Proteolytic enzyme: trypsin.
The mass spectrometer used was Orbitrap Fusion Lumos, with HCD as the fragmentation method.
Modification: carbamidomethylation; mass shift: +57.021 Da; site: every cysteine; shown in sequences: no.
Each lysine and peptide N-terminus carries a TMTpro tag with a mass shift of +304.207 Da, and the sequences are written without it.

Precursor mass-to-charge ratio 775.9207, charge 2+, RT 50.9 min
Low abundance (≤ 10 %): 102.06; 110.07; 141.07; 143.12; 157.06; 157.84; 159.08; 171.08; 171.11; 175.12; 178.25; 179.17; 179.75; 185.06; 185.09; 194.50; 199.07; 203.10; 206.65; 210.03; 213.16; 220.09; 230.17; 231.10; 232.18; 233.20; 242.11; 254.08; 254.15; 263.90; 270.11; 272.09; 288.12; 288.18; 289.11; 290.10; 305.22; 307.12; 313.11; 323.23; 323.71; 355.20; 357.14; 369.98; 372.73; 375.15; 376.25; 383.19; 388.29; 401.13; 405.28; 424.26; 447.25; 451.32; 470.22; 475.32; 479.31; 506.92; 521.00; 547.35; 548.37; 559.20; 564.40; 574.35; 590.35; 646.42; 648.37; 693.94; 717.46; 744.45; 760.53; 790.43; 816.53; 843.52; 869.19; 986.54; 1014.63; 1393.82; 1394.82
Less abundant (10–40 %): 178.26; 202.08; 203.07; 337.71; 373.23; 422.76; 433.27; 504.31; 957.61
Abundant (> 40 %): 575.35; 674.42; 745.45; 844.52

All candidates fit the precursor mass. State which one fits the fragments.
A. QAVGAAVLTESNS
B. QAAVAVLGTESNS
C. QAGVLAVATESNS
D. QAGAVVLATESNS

B. Matched b and y ion counts: 5 for A, 10 for B, 6 for C and 5 for D.

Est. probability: 99%
Peak assignments: 102.06 imm(E), 141.07 internal GT-H2O, 143.12 internal AV-CO, 159.08 internal GT, 171.11 internal AV, 202.08 y2-H2O, 203.07 y2-NH3, 203.10 internal TE-CO, 213.16 internal VL, 220.09 y2, 231.10 internal TE, 270.11 internal GTE-H2O, 288.12 internal GTE, 289.11 y3-H2O, 290.10 y3-NH3, 305.22 tag ion, 307.12 y3, 375.15 internal GTES, 405.28 a1, 433.27 b1, 504.31 b2, 547.35 a3, 575.35 b3, 646.42 a4, 674.42 b4, 717.46 a5, 745.45 b5, 816.53 a6, 844.52 b6, 957.61 b7, 1014.63 b8